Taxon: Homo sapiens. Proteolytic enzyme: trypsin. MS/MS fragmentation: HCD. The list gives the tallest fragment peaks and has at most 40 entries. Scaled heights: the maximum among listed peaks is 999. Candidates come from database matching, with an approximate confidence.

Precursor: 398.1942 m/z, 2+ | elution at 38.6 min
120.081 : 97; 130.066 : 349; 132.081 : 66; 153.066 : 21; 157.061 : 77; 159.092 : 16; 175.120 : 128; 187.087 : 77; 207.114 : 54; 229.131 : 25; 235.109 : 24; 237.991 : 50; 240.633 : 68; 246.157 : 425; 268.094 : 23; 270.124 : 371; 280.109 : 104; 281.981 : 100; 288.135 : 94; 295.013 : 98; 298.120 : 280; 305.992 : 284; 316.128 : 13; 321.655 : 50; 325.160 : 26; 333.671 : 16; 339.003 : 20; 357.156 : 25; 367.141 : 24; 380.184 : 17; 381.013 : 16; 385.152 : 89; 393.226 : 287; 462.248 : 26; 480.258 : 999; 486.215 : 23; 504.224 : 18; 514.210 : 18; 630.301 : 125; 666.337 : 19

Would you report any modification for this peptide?
No.

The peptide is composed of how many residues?
Length: 6 residues.

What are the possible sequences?
EWSFAR
Reliability: 99%
Lower-ranked matches: none close

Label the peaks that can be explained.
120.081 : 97 imm. F; 130.066 : 349 none; 132.081 : 66 none; 153.066 : 21 none; 157.061 : 77 none; 159.092 : 16 imm. W; 175.120 : 128 y1; 187.087 : 77 none; 207.114 : 54 SF-CO internal; 229.131 : 25 y2-NH3; 235.109 : 24 SF internal; 237.991 : 50 none; 240.633 : 68 y4(2+); 246.157 : 425 y2; 268.094 : 23 none; 270.124 : 371 none; 280.109 : 104 none; 281.981 : 100 none; 288.135 : 94 a2; 295.013 : 98 none; 298.120 : 280 b2-H2O; 305.992 : 284 none; 316.128 : 13 b2; 321.655 : 50 none; 325.160 : 26 y5-NH3(2+); 333.671 : 16 y5(2+); 339.003 : 20 none; 357.156 : 25 none; 367.141 : 24 none; 380.184 : 17 none; 381.013 : 16 none; 385.152 : 89 b3-H2O; 393.226 : 287 y3; 462.248 : 26 y4-H2O; 480.258 : 999 y4; 486.215 : 23 none; 504.224 : 18 none; 514.210 : 18 none; 630.301 : 125 none; 666.337 : 19 y5

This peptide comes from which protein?
Fanconi anemia group A protein (FANCA, O15360), residues 345 to 350.